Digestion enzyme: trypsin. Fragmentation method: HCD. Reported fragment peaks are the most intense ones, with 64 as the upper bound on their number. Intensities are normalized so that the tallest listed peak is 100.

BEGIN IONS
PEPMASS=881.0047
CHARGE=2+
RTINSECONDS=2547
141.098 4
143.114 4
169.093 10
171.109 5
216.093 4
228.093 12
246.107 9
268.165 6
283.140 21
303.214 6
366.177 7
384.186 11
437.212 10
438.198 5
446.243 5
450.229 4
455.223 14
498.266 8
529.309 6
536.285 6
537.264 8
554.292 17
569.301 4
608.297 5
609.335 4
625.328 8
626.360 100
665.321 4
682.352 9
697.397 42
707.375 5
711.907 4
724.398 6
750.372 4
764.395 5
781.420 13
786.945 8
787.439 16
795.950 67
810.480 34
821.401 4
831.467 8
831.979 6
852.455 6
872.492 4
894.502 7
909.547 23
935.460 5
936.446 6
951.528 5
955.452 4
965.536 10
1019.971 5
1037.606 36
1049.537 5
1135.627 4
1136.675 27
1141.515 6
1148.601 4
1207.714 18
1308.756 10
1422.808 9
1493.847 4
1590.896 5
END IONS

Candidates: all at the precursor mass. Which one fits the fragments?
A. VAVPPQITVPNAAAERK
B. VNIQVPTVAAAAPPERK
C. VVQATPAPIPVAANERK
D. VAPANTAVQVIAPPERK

Final answer: D, VAPANTAVQVIAPPERK.

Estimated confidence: confident, 99%
Interpreted peaks:
268.165  b3
283.140  int PAN
303.214  y2
384.186  int PANT
455.223  int PANTA
529.309  y4
536.285  b6-H2O
537.264  b6-NH3
554.292  b6
608.297  b7-NH3
609.335  y5-NH3
625.328  b7
626.360  y5
697.397  y6
707.375  b8-NH3
711.907  y13++
724.398  b8
786.945  y15-H2O++
787.439  y15-NH3++
795.950  y15++
810.480  y7
831.467  y16++
852.455  b9
872.492  p-NH3++
909.547  y8
951.528  b10
1037.606  y9
1136.675  y10
1207.714  y11
1308.756  y12
1422.808  y13
1493.847  y14
1590.896  y15